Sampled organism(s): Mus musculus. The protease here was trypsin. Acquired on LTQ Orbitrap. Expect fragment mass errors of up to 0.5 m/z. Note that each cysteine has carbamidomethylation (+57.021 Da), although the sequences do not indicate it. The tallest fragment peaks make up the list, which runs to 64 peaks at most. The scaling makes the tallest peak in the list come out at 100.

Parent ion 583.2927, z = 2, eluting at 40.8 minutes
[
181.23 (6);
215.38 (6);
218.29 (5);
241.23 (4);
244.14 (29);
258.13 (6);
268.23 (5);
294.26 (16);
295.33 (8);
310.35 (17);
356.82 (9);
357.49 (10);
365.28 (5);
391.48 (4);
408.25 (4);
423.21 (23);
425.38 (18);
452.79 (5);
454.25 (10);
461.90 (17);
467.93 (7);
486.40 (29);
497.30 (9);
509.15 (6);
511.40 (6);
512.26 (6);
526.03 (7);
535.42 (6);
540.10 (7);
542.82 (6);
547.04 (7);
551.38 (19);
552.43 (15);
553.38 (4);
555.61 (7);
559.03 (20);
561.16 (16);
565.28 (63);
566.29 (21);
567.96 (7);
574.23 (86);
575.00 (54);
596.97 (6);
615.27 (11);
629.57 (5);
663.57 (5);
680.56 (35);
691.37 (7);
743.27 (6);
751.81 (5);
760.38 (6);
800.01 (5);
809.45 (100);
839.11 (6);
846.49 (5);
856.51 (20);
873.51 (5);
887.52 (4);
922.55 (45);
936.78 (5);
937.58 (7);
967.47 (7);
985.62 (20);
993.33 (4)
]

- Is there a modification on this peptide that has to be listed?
  Yes, specifically a heavy SILAC label on R10.

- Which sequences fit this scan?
  1) DGALEEQIER[+6.0201] (confidence 99%)

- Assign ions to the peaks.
  y6 809.45
prec-H2O++ 574.23
y7 922.55
y5 680.56
b5 486.40
b3 244.14
y3 423.21
b9 985.62
b8 856.51
y4 551.38
y2 310.35
y7++ 461.90
b6 615.27
y8++ 497.30
y9++ 526.03
b9-H2O 967.47
b7 743.27
y1 181.23

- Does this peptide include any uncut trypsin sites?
  Zero.

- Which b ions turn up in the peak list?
  b3, b5, b6, b7, b8 and b9.

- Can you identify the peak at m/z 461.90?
  Ion: y7++. m/z: 461.90. Corresponds to the last 7 residues (LEEQIER), charge 2+.

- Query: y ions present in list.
  y1, y2, y3, y4, y5, y6, y7, y8 and y9.